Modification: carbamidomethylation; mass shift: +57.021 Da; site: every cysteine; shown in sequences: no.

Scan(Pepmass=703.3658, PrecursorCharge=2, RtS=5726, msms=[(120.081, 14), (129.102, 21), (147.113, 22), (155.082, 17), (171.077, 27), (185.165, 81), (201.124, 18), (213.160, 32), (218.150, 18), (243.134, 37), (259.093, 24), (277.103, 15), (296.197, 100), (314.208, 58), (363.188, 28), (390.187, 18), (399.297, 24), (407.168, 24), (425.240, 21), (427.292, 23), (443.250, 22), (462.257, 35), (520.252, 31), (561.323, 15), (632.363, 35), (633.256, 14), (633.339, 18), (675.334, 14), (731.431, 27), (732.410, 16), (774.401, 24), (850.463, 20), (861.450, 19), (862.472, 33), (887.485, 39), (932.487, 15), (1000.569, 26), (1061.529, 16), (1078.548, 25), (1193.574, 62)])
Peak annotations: y1-H2O at 129.10, y1 at 147.11, a2 at 185.17, b2 at 213.16, y3 at 363.19, y4 at 462.26, y5 at 561.32, y6 at 632.36, y7 at 731.43, y8 at 862.47, y10-NH3 at 1061.53, y10 at 1078.55, y11 at 1193.57
Suggested sequence: VLDSEMVAVVTDK
Estimated probability: 99%
Other contenders: none in contention
Molecular formula: C60H104N14O22S; Source protein: Semaphorin-3C (SEMA3C, Q99985)

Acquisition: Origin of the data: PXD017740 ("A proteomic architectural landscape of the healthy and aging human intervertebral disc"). In terms of species, the sample is from Homo sapiens. Spatial proteomics of human lumbar intervertebral discs from a young and an aged cadaver, sampling 11 locations (outer and inner annulus fibrosus, nucleus pulposus and transition zone) across three disc levels to build a reference proteome and describe age-related changes. Sample conditions: material: intervertebral disc; extract: 4M guanidine hydrochloride extract, tryptic peptides; fraction: high pH reversed-phase fraction 2. Proteins were cut into peptides with trypsin. Instrument: Orbitrap Fusion Lumos; fragmentation: HCD.